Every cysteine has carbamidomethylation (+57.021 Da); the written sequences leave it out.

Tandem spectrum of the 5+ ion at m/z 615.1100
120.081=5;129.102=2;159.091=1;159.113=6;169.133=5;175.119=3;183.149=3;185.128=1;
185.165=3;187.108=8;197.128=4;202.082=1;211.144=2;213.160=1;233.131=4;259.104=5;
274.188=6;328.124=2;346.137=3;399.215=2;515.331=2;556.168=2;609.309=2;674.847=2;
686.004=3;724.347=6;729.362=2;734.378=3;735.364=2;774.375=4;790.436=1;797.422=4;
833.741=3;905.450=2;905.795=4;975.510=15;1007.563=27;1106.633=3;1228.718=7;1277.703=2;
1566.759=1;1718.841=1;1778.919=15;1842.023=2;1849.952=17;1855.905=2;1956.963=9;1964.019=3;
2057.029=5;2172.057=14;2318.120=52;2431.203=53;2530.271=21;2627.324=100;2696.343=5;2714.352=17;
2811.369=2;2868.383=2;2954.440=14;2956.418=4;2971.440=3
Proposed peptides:
  VSGNSPVIFDVTHALQCRDPFGAASGGRR - high, 90%
PTMs: only the fixed ones | Chemical formula: C131H207N43O41S | Calculated monoisotopic mass: 3070.5155 Da | Precursor error: -0.6 ppm | Explained intensity: 67% | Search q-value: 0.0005 | Protein's organism: Escherichia coli
Assigned peaks: 2627.324 (y24), 2431.203 (y22), 2318.120 (y21), 2530.271 (y23), 2714.352 (y25), 975.510 (y10), 2954.440 (y28-H2O), 1956.963 (y18), 187.108 (b2), 159.113 (a2), 120.081 (Imm-F), 169.133 (internal PV-CO), 2696.343 (y25-H2O), 259.104 (internal SGN), 197.128 (internal PV), 346.137 (internal SGNS), 175.119 (y1), 185.165 (internal VI-CO), 2868.383 (y27-NH3), 1855.905 (y17), 2811.369 (y26-NH3), 905.450 (y25+++), 1718.841 (y16), 213.160 (internal VI), 185.128 (internal AL), 202.082 (internal NS)

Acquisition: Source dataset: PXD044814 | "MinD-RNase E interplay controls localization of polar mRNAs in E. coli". The sample was sourced from Escherichia coli. The study asks which proteins localize E. coli mRNAs to the cell poles. Polar transcripts tagged with MS2 binding sites, or an untagged binding-site control, were expressed in a minicell-producing strain. Proteins bound to MS2-GFP were pulled down from purified minicells with anti-GFP and identified by LC-MS/MS. Experimental condition: strain: chi1488 (minicell-producing); material: minicells (cell poles); extract: anti-GFP pull-down of MS2-GFP-bound RNA, on-bead tryptic digest. Enzyme: trypsin. Which instrument? Q Exactive Plus. Peaks come from MaxQuant's processed lists, in which most multiply charged fragments are given as 1+.